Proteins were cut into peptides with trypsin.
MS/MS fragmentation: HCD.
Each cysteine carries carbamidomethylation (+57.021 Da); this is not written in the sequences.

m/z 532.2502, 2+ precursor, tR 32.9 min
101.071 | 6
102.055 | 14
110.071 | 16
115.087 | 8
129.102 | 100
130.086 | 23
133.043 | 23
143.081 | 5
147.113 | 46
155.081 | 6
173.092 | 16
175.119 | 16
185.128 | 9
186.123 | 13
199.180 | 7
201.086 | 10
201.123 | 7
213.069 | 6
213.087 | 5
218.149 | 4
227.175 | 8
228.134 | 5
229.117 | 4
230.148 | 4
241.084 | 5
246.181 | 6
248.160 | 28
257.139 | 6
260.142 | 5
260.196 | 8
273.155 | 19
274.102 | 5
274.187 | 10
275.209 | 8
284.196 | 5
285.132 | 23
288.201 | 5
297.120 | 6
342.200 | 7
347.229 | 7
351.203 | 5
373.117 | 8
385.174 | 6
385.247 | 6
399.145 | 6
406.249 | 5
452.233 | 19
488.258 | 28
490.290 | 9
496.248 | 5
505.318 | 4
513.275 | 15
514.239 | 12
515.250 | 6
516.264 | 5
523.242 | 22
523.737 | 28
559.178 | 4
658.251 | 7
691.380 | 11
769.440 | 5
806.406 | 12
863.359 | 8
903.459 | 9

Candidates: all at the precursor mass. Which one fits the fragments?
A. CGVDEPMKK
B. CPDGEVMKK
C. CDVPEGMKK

B fits best.

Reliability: near certain, 99%
Ion assignments:
102.055	imm. E
129.102	y1-H2O
130.086	y1-NH3
133.043	a1
147.113	y1
275.209	y2
373.117	b3
406.249	y3
452.233	y8++
505.318	y4
523.242	precursor-H2O++
523.737	precursor-NH3++
559.178	b5
658.251	b6
691.380	y6
806.406	y7
903.459	y8